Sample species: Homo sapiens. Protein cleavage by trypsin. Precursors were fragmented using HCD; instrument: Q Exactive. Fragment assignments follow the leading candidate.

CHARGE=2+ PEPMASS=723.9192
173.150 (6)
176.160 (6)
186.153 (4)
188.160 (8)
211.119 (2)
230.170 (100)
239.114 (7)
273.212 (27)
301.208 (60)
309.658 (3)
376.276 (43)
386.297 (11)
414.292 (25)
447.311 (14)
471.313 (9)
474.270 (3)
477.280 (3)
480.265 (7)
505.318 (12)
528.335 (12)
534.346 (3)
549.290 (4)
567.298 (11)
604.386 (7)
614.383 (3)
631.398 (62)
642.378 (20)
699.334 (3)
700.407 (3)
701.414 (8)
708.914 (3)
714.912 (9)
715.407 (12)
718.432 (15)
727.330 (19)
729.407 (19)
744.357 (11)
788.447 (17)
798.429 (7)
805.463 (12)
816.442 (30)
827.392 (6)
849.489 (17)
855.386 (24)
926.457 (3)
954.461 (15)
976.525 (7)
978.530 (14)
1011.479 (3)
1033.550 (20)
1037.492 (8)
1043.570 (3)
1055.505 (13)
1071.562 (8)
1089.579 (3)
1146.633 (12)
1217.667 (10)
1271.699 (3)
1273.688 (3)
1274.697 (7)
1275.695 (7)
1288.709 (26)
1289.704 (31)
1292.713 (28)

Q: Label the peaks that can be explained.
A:
376.276 y(1)
447.311 y(2)
534.346 y(3)
631.398 y(4)
718.432 y(5)
805.463 y(6)
976.525 y(8)
1033.550 y(9)
1146.633 y(10)
301.208 b(1)
414.292 b(2)
471.313 b(3)
528.335 b(4)
642.378 b(5)
729.407 b(6)
816.442 b(7)
1071.562 b(10)
798.429 b(7)-H2O
273.212 a(1)
386.297 a(2)
614.383 a(5)
701.414 a(6)
788.447 a(7)
1043.570 a(10)
714.912 p-H2O^2+
715.407 p-NH3^2+
230.170 tag ion

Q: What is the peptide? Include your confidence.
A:
#1 [+229.1629]-ALGGNSSPSAK[+229.1629] - 0.99

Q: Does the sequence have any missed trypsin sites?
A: None present.

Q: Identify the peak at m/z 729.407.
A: m/z 729.407, ion b(6), the first 6 residues (ALGGNS), charge 1+.

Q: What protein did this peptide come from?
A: Large ribosomal subunit protein P2 (RPLP2, P05387), residues 11 to 21.

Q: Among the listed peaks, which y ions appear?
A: y1, y2, y3, y4, y5, y6, y8, y9 and y10.